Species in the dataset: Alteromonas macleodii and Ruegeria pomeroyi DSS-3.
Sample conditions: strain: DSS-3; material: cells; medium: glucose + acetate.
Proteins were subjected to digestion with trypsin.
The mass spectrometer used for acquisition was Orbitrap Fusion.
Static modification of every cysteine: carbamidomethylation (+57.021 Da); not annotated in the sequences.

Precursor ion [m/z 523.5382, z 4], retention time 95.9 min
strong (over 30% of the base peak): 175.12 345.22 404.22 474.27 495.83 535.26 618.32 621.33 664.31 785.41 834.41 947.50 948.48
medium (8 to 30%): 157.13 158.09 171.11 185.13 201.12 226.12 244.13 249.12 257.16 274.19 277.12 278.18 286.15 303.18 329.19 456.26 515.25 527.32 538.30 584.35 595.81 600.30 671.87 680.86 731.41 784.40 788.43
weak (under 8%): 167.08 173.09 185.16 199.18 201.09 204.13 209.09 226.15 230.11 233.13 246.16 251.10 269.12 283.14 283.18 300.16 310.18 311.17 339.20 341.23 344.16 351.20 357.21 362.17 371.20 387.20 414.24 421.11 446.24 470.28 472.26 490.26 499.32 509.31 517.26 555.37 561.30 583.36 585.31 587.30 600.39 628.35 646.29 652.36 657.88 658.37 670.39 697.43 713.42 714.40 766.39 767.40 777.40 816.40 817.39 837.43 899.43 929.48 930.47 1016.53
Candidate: KPYTAGLGLDKLGIEMTQR 0.99
PTMs: none | Chemical formula: C92H155N25O28S | Precursor mass error: +2.0 ppm | Intensity explained: 39% | Bond coverage: 16 of 18 | Protein match: Dihydrolipoyl dehydrogenase (lpdA, Q5LXD1) | Observed mass: 2090.124 Da | Stretches of unproven order: K1-P2, Y3-T4
Assignments:
175.12: y1+
303.18: y2+
404.22: y3+
535.26: y4+
664.31: y5+
777.40: y6+
834.41: y7+
947.50: y8+
538.30: y9++
595.81: y10++
680.86: y12++
226.15: b2+
490.26: b4+
561.30: b5+
618.32: b6+
731.41: b7+
788.43: b8+
657.88: b13++
158.09: y1-NH3+
286.15: y2-NH3+
387.20: y3-NH3+
646.29: y5-H2O+
816.40: y7-H2O+
817.39: y7-NH3+
929.48: y8-H2O+
930.47: y8-NH3+
587.30: y10-NH3++
472.26: b4-H2O+
230.11: int. TAG
300.16: int. GIE
344.16: int. PYT-H2O
357.21: int. LDK
362.17: int. PYT
658.37: b13++ isotope